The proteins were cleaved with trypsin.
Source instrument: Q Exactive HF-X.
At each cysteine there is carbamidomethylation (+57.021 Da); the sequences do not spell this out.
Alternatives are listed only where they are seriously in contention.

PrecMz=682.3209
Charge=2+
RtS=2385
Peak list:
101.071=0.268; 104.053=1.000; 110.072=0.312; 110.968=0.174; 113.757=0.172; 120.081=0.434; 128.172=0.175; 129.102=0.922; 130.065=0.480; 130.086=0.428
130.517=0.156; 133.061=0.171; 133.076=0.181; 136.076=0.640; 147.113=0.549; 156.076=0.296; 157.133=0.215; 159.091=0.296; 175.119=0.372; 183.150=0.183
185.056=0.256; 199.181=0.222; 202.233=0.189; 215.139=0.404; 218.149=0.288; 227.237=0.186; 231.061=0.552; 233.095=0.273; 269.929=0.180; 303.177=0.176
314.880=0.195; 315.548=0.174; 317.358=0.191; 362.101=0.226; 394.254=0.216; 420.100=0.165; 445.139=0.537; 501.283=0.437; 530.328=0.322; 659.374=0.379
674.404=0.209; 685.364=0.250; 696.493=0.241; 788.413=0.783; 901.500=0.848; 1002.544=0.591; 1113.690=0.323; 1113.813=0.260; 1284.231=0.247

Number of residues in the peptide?
A total of 12 residues.

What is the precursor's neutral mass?
Neutral mass: 1362.627 Da; formula: (m/z − 1.00728) × 2.

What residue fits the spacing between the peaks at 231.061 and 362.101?
Here the gap is 131.040, a match for methionine (M) with its residue mass of 131.040.

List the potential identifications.
DDMTLEEAQLAK
Estimated confidence: strong, 90%
Other possibilities: nothing close

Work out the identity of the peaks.
101.07 → imm. Q
104.05 → imm. M
129.10 → y1-H2O+
130.09 → y1-NH3+
147.11 → y1+
218.15 → y2+
231.06 → b2+
362.10 → b3+
445.14 → b4-H2O+
530.33 → y5+
659.37 → y6+
788.41 → y7+
901.50 → y8+
1002.54 → y9+

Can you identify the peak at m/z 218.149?
The peak at m/z 218.149 belongs to y2+, i.e. the last 2 residues (AK), charge 1+.